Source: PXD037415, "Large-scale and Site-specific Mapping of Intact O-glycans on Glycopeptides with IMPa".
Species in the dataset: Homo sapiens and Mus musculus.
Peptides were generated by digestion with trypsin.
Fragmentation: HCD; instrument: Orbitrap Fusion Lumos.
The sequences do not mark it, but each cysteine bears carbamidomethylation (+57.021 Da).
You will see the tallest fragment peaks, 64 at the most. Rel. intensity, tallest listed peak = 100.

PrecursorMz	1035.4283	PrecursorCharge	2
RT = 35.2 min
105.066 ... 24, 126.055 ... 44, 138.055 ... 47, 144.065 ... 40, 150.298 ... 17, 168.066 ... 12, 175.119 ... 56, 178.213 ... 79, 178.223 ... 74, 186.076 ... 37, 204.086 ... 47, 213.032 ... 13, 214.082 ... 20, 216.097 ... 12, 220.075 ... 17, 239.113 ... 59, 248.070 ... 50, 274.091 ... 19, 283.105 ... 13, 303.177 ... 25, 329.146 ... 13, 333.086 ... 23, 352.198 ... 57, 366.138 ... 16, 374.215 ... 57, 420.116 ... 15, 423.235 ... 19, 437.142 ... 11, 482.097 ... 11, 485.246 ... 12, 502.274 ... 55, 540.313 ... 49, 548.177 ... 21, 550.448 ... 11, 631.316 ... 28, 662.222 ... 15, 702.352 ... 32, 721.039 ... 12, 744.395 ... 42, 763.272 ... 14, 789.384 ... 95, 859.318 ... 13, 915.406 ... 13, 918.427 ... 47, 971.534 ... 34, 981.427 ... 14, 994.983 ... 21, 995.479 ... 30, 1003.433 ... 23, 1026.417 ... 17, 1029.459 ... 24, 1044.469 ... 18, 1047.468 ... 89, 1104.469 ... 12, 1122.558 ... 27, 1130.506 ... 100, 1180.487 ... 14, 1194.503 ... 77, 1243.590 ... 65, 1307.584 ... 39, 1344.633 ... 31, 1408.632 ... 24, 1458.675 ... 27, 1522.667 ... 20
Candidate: SCGDQNTLM[Oxidation]EESAEQAQR - firm
Modifications: oxidation on M9; Monoisotopic mass: 2068.8426 Da; Mass error: -0.3 ppm; Share of listed intensity explained: 54%; Bonds covered: 15 of 17; Observed mass: 2068.842 Da; Order not fixed by the main ion series: S1-C2, G3-D4
Fragment matches:
- 175.119: y1
- 303.177: y2
- 374.215: y3
- 502.274: y4
- 631.316: y5
- 702.352: y6
- 789.384: y7
- 918.427: y8
- 1047.468: y9
- 1194.503: y10
- 1307.584: y11
- 1408.632: y12
- 1522.667: y13
- 248.070: b2
- 420.116: b4
- 548.177: b5
- 662.222: b6
- 763.272: b7
- 485.246: y4-NH3
- 1029.459: y9-H2O
- 1130.506: y10-CH4SO
- 1243.590: y11-CH4SO
- 1344.633: y12-CH4SO
- 1458.675: y13-CH4SO
- 859.318: b8-NH3
- 220.075: a2
- 1003.433: p-CH4SO++
- 1026.417: p-H2O++
- 216.097: internal NT
- 329.146: internal AEQ
- 333.086: internal CGD